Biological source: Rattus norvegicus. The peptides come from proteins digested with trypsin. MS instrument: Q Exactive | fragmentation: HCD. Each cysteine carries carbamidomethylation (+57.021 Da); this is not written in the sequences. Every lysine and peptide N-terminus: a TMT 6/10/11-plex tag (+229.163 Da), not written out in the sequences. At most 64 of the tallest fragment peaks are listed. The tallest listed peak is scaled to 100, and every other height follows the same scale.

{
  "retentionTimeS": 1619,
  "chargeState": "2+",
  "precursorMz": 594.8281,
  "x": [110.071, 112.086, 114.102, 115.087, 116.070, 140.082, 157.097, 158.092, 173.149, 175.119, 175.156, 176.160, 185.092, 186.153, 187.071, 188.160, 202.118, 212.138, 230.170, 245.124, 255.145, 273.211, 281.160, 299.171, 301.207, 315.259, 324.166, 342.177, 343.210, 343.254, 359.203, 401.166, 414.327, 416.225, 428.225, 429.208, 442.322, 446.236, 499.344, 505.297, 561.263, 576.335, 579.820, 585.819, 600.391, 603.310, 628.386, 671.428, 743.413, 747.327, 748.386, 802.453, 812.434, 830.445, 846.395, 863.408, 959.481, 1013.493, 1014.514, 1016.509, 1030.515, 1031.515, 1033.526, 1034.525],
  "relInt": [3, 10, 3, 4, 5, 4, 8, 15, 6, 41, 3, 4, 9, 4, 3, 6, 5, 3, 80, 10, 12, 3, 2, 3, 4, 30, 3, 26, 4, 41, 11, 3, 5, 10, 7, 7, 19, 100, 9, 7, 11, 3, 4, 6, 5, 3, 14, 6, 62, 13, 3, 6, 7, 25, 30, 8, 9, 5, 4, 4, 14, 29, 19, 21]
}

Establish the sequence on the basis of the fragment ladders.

The 2+ precursor at m/z 594.8281 corresponds to a neutral mass of 1187.642 Da.

y ions: C-terminus first, starting mass water plus a proton (19.018):
y1 175.119: +156.101 = R
y3 359.203: +184.084 = a gap consistent with P + S
y4 446.236: +87.033 = S
y5 561.263: +115.027 = D
y? 747.327: +186.064 = a gap consistent with W, or A + D, or E + G
y? 846.395: +99.068 = V
Subtracting the last y ion from MH+: 342.25 = L/I with the terminal +229.16

Reading from the N-terminal end, the b series starts at a proton (1.007):
b1 343.254: +342.247 = L/I with the terminal +229.16
b2 442.322: +99.068 = V
b3 499.344: +57.022 = G
b4 628.386: +129.042 = E
b5 743.413: +115.027 = D
b6 830.445: +87.032 = S
From the end of the b ladder to the whole peptide (MH+, less water): 340.19 = a gap (residues unknown)

Reading, N- to C-terminus: LVGEDS[184.084 Da]R (unresolved stretches are given as masses). Mass does not tell L from I, so L stands for either.

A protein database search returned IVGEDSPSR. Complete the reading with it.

184.084 = PS (calculated 184.085)
The whole peptide comes to 1187.635 Da, against 1187.642 measured.

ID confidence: confident, 99%
Explained peaks: y1 = 175.119; y3 = 359.203; y4 = 446.236; y5 = 561.263; y7 = 747.327; y8 = 846.395; b1 = 343.254; b2 = 442.322; b3 = 499.344; b4 = 628.386; b5 = 743.413; b6 = 830.445; y1-NH3 = 158.092; y2-NH3 = 245.124; y3-NH3 = 342.177; y4-H2O = 428.225; y4-NH3 = 429.208; b6-H2O = 812.434; a1 = 315.259; a2 = 414.327; a4 = 600.391; a6 = 802.453; prec-H2O^2 = 585.819; VG internal = 157.097; SP internal = 185.092; GE internal = 187.071; VGED internal = 401.166; immonium R-NH3 = 112.086; cleaved tag = 230.170